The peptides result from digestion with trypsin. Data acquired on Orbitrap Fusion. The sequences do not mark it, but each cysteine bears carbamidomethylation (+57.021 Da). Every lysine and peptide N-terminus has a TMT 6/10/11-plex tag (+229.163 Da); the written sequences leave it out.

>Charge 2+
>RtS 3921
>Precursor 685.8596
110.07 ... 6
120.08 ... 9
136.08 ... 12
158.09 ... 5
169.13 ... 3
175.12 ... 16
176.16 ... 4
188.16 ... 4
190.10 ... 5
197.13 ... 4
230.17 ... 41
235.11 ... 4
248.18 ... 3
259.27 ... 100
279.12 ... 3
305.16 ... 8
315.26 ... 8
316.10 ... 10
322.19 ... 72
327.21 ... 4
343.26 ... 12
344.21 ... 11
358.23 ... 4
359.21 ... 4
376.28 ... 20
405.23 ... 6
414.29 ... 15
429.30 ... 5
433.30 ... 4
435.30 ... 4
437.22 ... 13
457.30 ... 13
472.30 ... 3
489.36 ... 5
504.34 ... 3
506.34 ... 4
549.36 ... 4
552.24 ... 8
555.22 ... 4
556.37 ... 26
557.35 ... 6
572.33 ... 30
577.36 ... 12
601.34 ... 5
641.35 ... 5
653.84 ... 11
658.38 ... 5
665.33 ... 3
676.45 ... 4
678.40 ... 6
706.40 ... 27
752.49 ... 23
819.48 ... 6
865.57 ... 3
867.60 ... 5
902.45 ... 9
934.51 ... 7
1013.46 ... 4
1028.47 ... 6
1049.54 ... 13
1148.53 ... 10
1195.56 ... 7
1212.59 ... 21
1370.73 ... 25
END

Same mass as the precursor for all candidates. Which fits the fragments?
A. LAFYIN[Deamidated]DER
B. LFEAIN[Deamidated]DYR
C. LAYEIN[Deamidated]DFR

C fits best. Matched b and y fragment ions: 4 for A, 3 for B and 13 for C.

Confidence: confident
Peak assignments:
| m/z | ion |
|---|---|
| 175.12 | y1 |
| 322.19 | y2 |
| 437.22 | y3 |
| 552.24 | y4 |
| 665.33 | y5 |
| 1028.47 | y8 |
| 343.26 | b1 |
| 414.29 | b2 |
| 577.36 | b3 |
| 706.40 | b4 |
| 819.48 | b5 |
| 934.51 | b6 |
| 1049.54 | b7 |
| 158.09 | y1-NH3 |
| 305.16 | y2-NH3 |
| 315.26 | a1 |
| 549.36 | a3 |
| 678.40 | a4 |
| 1370.73 | p |
| 120.08 | imm(F) |
| 136.08 | imm(Y) |
| 230.17 | whole tag |